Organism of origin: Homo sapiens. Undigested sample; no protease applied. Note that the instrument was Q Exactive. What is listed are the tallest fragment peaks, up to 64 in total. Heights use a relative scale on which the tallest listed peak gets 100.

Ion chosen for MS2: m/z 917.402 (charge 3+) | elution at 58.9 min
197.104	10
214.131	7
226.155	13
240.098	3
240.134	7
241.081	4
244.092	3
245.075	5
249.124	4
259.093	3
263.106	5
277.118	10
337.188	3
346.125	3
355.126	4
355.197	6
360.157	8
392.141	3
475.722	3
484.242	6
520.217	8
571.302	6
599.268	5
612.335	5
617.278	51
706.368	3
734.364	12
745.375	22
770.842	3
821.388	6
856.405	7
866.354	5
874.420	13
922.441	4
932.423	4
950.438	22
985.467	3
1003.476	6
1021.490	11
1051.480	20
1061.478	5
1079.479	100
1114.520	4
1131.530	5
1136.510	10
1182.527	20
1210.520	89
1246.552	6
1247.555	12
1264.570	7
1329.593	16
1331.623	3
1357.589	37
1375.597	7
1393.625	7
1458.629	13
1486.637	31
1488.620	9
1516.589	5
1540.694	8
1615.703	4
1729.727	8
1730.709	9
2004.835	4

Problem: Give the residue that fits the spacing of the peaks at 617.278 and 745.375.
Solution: They sit 128.097 apart, and that matches lysine (K) (residue mass 128.095).

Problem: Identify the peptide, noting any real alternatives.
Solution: GRPPYYSEEMFEQDFEKPKEED
Confidence: confident

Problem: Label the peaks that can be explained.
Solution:
- b2-NH3, 197.104
- b2, 214.131
- internal-KP, 226.155
- internal-EE-H2O, 241.081
- internal-QD, 244.092
- y2-H2O, 245.075
- internal-FE-CO, 249.124
- internal-EE, 259.093
- internal-FE, 277.118
- internal-EKP-H2O, 337.188
- internal-SEE, 346.125
- internal-EKP, 355.197
- b8++, 475.722
- internal-PKEE, 484.242
- b5, 571.302
- y5-H2O, 599.268
- y5, 617.278
- a6, 706.368
- b6, 734.364
- y6, 745.375
- y12++, 770.842
- b7, 821.388
- y7-H2O, 856.405
- y7, 874.420
- a8, 922.441
- b8-H2O, 932.423
- b8, 950.438
- y8-H2O, 1003.476
- y8, 1021.490
- a9, 1051.480
- b9-H2O, 1061.478
- b9, 1079.479
- y9, 1136.510
- a10, 1182.527
- b10, 1210.520
- y10-H2O, 1246.552
- y10-NH3, 1247.555
- y10, 1264.570
- a11, 1329.593
- b11, 1357.589
- y11-H2O, 1375.597
- y11, 1393.625
- a12, 1458.629
- b12, 1486.637
- y12, 1540.694
- b14, 1729.727